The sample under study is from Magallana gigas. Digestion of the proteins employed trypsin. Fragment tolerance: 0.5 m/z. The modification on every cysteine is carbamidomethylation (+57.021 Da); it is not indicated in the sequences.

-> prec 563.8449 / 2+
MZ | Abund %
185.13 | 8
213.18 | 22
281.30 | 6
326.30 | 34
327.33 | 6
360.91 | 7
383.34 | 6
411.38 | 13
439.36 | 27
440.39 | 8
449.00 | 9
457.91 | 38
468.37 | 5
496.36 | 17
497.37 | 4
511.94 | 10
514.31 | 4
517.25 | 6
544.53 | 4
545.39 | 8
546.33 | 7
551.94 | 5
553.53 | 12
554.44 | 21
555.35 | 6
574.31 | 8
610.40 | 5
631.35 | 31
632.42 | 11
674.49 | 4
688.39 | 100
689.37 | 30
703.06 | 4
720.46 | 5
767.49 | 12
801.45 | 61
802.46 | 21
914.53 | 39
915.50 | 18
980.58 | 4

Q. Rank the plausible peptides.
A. VLIIGGGPSSVK
Estimated probability: 0.99
Close rivals: none in contention

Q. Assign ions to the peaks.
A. 185.13: a2+, 213.18: b2+, 326.30: b3+, 411.38: a4+, 439.36: b4+, 440.39: b4+ 13C, 449.00: y10-H2O++, 457.91: y10++, 468.37: a5+, 496.36: b5+, 497.37: b5+ 13C, 514.31: y11++, 517.25: y5+, 553.53: b6+, 574.31: y6+, 610.40: b7+, 631.35: y7+, 632.42: y7+ 13C, 688.39: y8+, 689.37: y8+ 13C, 801.45: y9+, 802.46: y9+ 13C, 914.53: y10+, 915.50: y10+ 13C, 980.58: b11+

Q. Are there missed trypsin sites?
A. No.

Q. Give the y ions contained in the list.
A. y5, y6, y7, y8, y9, y10 and y11.

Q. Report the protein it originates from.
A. Apoptosis-inducing factor 3 (CGI_10006300, K1QFI3), residues 484 to 495 (other genes whose proteins hold it: 4).

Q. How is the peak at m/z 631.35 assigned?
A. The annotation at m/z 631.35 is y7+, which stands for the last 7 residues (GGPSSVK), charge 1+.